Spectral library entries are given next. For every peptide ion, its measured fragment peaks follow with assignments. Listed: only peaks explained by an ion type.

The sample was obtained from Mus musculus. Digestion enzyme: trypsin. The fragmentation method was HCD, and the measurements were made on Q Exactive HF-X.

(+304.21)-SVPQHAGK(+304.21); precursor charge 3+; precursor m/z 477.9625
110.073 <999> (immonium H)
181.110 <41> (internal HA-CO)
209.106 <101> (internal HA)
226.121 <86> (internal PQ)
305.217 <110> (whole tag)
358.725 <121> (y4++)
392.250 <212> (b1)
427.250 <54> (b5++)
451.325 <108> (y1)
453.766 <17> (b6-H2O++)
462.770 <19> (b6++)
463.325 <91> (a2)
471.284 <35> (y6++)
473.308 <53> (b2-H2O)
491.320 <612> (b2)
508.347 <326> (y2)
579.385 <294> (y3)
588.372 <23> (b3)
688.437 <102> (a4)
716.435 <392> (b4)
827.476 <30> (y5-NH3)
Posterior probability: 99%

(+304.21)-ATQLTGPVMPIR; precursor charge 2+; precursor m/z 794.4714
158.093 <170> (y1-NH3)
175.119 <999> (y1)
305.214 <937> (whole tag)
348.259 <178> (a1)
368.229 <549> (y3-NH3)
376.252 <473> (b1)
385.257 <328> (y3)
477.302 <236> (b2)
516.298 <195> (y4)
605.359 <499> (b3)
718.447 <257> (b4)
769.442 <299> (y7)
819.495 <253> (b5)
870.486 <415> (y8)
876.514 <405> (b6)
983.577 <226> (y9)
1072.637 <191> (b8)
1111.631 <262> (y10)
1212.678 <657> (y11)
1283.720 <308> (b10-NH3)
Posterior probability: 99%

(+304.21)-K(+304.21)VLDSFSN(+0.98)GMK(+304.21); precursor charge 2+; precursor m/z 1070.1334
305.218 <240> (whole tag)
451.325 <382> (y1)
582.365 <101> (y2)
639.388 <999> (y3)
709.528 <110> (a1)
737.524 <462> (b1)
750.939 <66> (b8++)
754.416 <207> (y4)
808.600 <42> (a2)
836.592 <253> (b2)
841.451 <143> (y5)
949.679 <189> (b3)
988.518 <65> (y6)
1064.708 <571> (b4)
1075.551 <270> (y7)
1151.737 <97> (b5)
1190.584 <105> (y8)
1270.806 <62> (a6)
1280.795 <52> (b6-H2O)
1298.803 <138> (b6)
1303.665 <72> (y9)
1367.824 <48> (b7-H2O)
1385.849 <143> (b7)
1402.724 <95> (y10)
1482.862 <45> (b8-H2O)
1500.871 <631> (b8)
1557.897 <56> (b9)
1688.936 <58> (b10)
Posterior probability: 99%